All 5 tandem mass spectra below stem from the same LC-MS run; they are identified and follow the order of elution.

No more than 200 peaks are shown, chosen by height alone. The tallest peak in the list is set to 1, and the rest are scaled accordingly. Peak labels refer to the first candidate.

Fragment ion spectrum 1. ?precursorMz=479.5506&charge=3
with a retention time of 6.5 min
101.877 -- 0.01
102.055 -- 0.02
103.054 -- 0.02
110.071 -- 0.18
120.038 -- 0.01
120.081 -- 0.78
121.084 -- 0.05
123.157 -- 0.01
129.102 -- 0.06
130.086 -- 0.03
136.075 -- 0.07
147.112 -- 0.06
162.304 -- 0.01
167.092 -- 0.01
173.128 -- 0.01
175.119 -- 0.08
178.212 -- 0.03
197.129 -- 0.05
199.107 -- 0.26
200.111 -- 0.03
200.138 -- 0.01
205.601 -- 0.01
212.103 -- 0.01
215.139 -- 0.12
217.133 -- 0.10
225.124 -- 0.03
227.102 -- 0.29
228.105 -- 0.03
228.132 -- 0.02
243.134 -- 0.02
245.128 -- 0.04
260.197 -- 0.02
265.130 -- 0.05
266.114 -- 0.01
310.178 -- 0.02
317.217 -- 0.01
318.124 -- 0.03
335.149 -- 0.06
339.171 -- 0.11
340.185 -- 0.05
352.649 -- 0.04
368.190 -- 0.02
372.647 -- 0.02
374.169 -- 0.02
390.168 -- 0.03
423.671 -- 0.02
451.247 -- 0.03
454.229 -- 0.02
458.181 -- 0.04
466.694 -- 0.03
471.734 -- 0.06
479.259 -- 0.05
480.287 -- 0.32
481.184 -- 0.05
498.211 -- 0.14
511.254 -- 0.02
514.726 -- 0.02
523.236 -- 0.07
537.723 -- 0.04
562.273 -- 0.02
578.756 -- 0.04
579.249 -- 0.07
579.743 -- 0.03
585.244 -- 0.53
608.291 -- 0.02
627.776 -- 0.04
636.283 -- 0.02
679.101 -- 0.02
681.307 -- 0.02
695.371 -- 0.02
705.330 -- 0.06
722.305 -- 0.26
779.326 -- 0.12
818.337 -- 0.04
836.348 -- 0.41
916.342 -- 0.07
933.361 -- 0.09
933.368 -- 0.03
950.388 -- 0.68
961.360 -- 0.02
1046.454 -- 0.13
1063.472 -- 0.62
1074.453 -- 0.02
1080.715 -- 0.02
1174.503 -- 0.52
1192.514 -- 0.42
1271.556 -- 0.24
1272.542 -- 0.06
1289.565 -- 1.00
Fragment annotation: 175.119 y1+ +R | 335.149 y2+ +C[+57.0215] | 498.211 y3+ +Y | 585.244 y4+ +S | 722.305 y5+ +H | 779.326 y6+ +G | 390.168 y6++ | 836.348 y7+ +G | 950.388 y8+ +N | 1063.472 y9+ +L | 1192.514 y10+ +E | 1289.565 y11+ +P | 245.128 b2+ +FP | 374.169 b3+ +E | 318.124 y2-NH3+ | 481.184 y3-NH3+ | 352.649 y5-H2O++ | 818.337 y7-H2O+ | 933.361 y8-NH3+ | 466.694 y8-H2O++ | 1046.454 y9-NH3+ | 523.236 y9-H2O++ | 1174.503 y10-H2O+ | 1271.556 y11-H2O+ | 1272.542 y11-NH3+ | 636.283 y11-H2O++ | 217.133 a2+ | 199.107 PE-CO internal | 200.138 LN-CO internal | 215.139 EL-CO internal | 225.124 EL-H2O internal | 227.102 PE internal | 228.132 LN internal | 243.134 EL internal | 340.185 PEL internal | 454.229 PELN internal | 511.254 PELNG internal | 102.055 immonium E | 110.071 immonium H | 120.081 immonium F | 136.075 immonium Y | 121.084 immonium F iso1 | 200.111 PE-CO internal iso1 | 228.105 PE internal iso1
Putative peptide: FPELNGGHSYC[+57.0215]R
Conf.: almost certain

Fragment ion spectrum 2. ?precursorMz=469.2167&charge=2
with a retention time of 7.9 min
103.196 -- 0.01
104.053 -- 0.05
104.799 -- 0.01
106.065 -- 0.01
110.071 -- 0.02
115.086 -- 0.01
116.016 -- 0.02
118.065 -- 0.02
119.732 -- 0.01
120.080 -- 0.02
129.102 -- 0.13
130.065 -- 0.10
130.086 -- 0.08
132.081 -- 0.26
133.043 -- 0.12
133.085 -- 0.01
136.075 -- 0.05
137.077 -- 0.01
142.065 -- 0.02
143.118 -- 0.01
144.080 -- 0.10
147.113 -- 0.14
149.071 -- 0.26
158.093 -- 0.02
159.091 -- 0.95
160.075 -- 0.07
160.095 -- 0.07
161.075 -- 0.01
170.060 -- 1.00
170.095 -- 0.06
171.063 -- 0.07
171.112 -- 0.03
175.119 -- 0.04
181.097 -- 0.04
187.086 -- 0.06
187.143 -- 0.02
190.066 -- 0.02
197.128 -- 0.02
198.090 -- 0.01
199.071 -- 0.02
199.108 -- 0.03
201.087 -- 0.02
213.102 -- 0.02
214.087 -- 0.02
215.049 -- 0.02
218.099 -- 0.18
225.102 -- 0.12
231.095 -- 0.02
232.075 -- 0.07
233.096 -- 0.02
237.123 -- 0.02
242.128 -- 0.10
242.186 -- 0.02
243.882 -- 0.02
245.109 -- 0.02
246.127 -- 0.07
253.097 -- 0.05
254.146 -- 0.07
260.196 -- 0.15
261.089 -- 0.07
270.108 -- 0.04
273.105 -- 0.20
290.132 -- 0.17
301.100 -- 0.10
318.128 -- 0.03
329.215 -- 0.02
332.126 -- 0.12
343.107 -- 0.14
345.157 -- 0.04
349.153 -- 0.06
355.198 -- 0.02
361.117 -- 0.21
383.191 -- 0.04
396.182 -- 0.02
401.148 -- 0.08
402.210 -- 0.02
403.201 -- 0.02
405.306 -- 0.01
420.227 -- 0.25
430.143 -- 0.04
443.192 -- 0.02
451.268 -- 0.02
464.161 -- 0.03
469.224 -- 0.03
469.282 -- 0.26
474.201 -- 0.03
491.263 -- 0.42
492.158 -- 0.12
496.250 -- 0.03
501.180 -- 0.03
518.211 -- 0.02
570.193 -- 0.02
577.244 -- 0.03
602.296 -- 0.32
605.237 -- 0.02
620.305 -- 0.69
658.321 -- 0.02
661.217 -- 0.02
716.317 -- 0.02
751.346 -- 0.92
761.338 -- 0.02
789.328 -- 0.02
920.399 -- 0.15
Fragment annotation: 147.113 y1+ +K | 260.196 y2+ +L | 420.227 y3+ +C[+57.0215] | 491.263 y4+ +A | 620.305 y5+ +E | 751.346 y6+ +M | 318.128 b2+ +WM | 518.211 b4+ +EA | 129.102 y1-H2O+ | 130.086 y1-NH3+ | 242.186 y2-H2O+ | 403.201 y3-NH3+ | 602.296 y5-H2O+ | 290.132 a2+ | 201.087 EA internal | 232.075 AC[+57.0215] internal | 233.096 ME-CO internal | 261.089 ME internal | 332.126 MEA internal | 343.107 EAC[+57.0215]-H2O internal | 345.157 AC[+57.0215]L internal | 361.117 EAC[+57.0215] internal | 474.201 EAC[+57.0215]L internal | 492.158 MEAC[+57.0215] internal | 104.053 immonium M | 133.043 immonium C(cam) | 159.091 immonium W | 160.095 immonium W iso1
Putative peptide: WMEAC[+57.0215]LK
Conf.: almost certain

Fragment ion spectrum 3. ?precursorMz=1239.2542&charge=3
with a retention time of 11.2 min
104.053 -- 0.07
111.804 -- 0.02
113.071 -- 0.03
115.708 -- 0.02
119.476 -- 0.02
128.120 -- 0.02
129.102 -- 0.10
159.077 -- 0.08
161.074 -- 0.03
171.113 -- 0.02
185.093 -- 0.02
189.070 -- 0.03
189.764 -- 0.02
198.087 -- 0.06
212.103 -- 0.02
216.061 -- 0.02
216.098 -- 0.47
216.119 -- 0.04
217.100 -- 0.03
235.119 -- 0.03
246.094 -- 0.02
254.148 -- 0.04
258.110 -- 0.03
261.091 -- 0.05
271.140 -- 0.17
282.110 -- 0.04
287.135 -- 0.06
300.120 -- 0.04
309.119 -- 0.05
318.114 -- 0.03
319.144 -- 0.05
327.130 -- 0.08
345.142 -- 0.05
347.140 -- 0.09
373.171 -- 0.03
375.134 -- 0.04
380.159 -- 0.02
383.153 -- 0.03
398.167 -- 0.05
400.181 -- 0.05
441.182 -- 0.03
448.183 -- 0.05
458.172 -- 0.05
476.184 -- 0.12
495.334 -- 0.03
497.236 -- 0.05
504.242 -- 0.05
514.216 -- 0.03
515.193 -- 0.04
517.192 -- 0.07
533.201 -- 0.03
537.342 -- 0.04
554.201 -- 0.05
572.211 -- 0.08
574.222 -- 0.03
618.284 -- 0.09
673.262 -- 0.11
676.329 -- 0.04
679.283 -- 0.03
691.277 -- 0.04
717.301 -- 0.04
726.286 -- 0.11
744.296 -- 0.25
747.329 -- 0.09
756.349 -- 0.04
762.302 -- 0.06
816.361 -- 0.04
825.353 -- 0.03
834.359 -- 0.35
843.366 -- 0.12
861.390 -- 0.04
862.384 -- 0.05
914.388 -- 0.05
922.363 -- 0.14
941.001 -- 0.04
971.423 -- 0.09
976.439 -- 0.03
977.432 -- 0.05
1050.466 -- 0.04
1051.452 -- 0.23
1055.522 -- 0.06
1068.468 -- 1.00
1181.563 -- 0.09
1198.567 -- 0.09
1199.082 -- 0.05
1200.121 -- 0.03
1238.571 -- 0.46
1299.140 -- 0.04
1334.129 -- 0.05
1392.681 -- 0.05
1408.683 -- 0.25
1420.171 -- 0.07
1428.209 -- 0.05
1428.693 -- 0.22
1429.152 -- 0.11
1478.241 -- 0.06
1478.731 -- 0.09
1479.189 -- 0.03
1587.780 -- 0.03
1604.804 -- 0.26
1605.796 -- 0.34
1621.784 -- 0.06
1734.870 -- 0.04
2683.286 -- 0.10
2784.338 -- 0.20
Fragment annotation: 504.242 y4+ | 618.284 y5+ +N | 747.329 y6+ +E | 834.359 y7+ +S | 971.423 y8+ +H | 1068.468 y9+ +P | 1181.563 y10+ +L | 676.329 y12++ +IG | 1408.683 y13+ +G | 1604.804 y15+ +PV | 1198.567 y22++ | 2683.286 y25+ +SSL | 2784.338 y26+ +T | 1392.681 y26++ | 1428.209 y27++ +A | 159.077 b2+ +TG | 216.098 b3+ +G | 347.140 b4+ +M | 476.184 b5+ +E | 533.201 b6+ +G | 691.277 b8+ +GT | 762.302 b9+ +A | 861.390 b10+ +V | 129.102 y1-H2O+ | 373.171 y3-NH3+ | 816.361 y7-H2O+ | 1050.466 y9-H2O+ | 1051.452 y9-NH3+ | 1587.780 y15-NH3+ | 198.087 b3-H2O+ | 458.172 b5-H2O+ | 515.193 b6-H2O+ | 572.211 b7-H2O+ | 673.262 b8-H2O+ | 744.296 b9-H2O+ | 843.366 b10-H2O+ | 914.388 b11-H2O+ | 319.144 a4+ | 448.183 a5+ | 161.074 GM-CO internal | 171.113 AV internal | 189.070 GM internal | 235.119 PH internal | 254.148 PVG internal | 261.091 ME internal | 287.135 GGTA internal | 318.114 GME internal | 345.142 EGGT internal | 375.134 GGME internal | 537.342 PVGIGL internal | 679.283 PHSENN internal | 104.053 immonium M | 217.100 b3+ iso1 | 1605.796 y15+ iso1
Putative peptide: TGGMEGGTAVATSSLTADNDFKPVGIGLPHSENNQDK
Conf.: almost certain

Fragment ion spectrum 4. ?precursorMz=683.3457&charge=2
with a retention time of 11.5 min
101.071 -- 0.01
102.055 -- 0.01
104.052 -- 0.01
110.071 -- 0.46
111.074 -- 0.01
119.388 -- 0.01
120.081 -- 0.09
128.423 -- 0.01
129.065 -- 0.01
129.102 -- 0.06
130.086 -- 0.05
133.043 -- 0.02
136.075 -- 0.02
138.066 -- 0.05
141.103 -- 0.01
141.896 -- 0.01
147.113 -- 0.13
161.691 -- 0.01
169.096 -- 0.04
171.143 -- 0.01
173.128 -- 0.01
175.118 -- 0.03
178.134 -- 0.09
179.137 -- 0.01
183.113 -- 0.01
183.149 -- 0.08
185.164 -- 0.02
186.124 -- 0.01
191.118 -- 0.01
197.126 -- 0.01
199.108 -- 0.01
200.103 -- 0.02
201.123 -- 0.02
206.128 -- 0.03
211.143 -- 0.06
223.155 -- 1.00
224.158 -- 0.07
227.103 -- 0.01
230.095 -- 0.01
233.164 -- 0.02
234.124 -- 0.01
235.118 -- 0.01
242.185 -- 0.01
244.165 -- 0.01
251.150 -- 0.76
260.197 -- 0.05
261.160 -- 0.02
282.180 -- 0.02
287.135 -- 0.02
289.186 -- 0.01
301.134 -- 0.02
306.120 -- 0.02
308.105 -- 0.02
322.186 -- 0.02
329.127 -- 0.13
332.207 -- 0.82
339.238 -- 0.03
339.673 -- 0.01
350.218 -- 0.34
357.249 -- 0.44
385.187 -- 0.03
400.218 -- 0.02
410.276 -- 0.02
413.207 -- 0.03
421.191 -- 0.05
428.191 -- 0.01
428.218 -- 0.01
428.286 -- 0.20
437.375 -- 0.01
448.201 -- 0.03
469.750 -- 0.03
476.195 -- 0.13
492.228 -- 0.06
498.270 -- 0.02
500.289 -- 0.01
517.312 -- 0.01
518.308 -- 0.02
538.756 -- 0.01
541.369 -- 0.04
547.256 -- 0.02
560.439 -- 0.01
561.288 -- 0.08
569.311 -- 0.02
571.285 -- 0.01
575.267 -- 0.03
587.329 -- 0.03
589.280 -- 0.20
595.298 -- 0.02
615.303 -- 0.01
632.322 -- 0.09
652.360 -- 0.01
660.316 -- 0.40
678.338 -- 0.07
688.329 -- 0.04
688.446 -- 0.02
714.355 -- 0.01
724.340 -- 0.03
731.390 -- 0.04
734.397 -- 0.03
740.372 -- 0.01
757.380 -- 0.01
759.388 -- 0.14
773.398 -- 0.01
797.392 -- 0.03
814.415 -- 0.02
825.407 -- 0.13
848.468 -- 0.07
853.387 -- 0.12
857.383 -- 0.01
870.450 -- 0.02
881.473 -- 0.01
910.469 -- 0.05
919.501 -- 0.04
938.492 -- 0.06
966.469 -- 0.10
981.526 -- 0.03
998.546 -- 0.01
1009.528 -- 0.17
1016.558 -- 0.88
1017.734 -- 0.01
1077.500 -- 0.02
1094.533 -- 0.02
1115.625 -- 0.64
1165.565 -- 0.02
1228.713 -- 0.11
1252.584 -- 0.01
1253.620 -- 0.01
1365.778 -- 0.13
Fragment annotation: 175.118 y1+ +R | 322.186 y2+ +F | 595.298 y4+ +C[+57.0215]I | 724.340 y5+ +E | 853.387 y6+ +E | 966.469 y7+ +I | 1094.533 y8+ +Q | 1165.565 y9+ +A | 1252.584 y10+ +S | 201.123 b2+ +LS | 400.218 b4+ +AQ | 1077.500 y8-NH3+ | 538.756 y8-H2O++ | 183.113 b2-H2O+ | 173.128 a2+ | 244.165 a3+ | 101.071 immonium Q | 102.055 immonium E | 120.081 immonium F | 133.043 immonium C(cam)
Putative peptide: LSAQIEEC[+57.0215]IFR
Conf.: highly likely

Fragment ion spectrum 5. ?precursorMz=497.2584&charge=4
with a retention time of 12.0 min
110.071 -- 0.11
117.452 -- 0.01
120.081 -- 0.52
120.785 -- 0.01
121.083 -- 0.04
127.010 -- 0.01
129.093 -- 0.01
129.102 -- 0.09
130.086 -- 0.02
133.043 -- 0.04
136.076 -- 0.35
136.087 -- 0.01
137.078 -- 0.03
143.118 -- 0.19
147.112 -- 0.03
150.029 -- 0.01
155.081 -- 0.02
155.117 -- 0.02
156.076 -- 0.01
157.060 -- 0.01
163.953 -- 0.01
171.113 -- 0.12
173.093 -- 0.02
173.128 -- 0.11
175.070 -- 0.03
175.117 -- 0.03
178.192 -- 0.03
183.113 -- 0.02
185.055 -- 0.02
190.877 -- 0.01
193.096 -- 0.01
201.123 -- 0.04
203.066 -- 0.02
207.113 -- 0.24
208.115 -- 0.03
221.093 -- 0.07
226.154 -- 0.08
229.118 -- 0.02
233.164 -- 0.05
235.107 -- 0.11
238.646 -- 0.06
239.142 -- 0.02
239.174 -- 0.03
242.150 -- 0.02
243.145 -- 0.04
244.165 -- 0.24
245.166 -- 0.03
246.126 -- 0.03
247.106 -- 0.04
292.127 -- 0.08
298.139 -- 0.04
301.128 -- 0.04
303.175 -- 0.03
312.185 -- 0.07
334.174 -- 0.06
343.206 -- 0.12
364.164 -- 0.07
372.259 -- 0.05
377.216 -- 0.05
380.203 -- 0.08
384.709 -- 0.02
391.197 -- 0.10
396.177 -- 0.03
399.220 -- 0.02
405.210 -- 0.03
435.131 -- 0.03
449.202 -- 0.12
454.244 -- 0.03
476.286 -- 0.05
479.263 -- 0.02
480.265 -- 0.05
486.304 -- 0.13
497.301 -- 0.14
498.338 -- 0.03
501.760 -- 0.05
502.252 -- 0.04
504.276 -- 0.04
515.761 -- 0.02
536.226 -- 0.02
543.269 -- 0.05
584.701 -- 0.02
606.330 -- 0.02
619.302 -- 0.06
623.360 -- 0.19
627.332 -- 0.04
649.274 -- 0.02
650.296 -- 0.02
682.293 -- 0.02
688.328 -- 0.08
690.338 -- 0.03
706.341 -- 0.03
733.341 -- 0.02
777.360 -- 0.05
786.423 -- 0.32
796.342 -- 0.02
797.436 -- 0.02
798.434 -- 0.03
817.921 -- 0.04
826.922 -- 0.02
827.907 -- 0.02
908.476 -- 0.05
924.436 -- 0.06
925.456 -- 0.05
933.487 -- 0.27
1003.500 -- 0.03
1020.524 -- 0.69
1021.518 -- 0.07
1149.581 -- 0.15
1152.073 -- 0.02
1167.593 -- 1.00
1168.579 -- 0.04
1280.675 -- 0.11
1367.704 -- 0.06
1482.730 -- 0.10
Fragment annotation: 147.112 y1+ +K | 244.165 y2+ +P | 372.259 y3+ +K | 486.304 y4+ +N | 623.360 y5+ +H | 312.185 y5++ | 786.423 y6+ +Y | 933.487 y7+ +F | 1020.524 y8+ +S | 1167.593 y9+ +F | 1280.675 y10+ +L | 1367.704 y11+ +S | 1482.730 y12+ +D | 826.922 y14++ +GI | 171.113 b2+ +VA | 334.174 b3+ +Y | 391.197 b4+ +G | 504.276 b5+ +I | 619.302 b6+ +D | 706.341 b7+ +S | 129.102 y1-H2O+ | 130.086 y1-NH3+ | 226.154 y2-H2O+ | 606.330 y5-NH3+ | 1003.500 y8-NH3+ | 501.760 y8-H2O++ | 502.252 y8-NH3++ | 1149.581 y9-H2O+ | 817.921 y14-H2O++ | 688.328 b7-H2O+ | 143.118 a2+ | 476.286 a5+ | 173.128 SL-CO internal | 175.070 DS-CO internal | 183.113 SL-H2O internal | 185.055 DS-H2O internal | 193.096 YG-CO internal | 201.123 SL internal | 203.066 DS internal | 207.113 AY-CO internal | 221.093 YG internal | 229.118 ID internal | 235.107 AY internal | 243.145 NK internal | 292.127 AYG internal | 301.128 YH internal | 380.203 HNK internal | 405.210 AYGI internal | 449.202 YGID internal | 543.269 YHNK internal | 110.071 immonium H | 120.081 immonium F | 136.076 immonium Y | 121.083 immonium F iso1 | 137.078 immonium Y iso1 | 208.115 AY-CO internal iso1 | 245.166 y2+ iso1
Putative peptide: VAYGIDSLFSFYHNKPK
Conf.: almost certain

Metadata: Conditions of this sample: material: cells. Proteins were digested with trypsin. The instrument used was Orbitrap Fusion Lumos.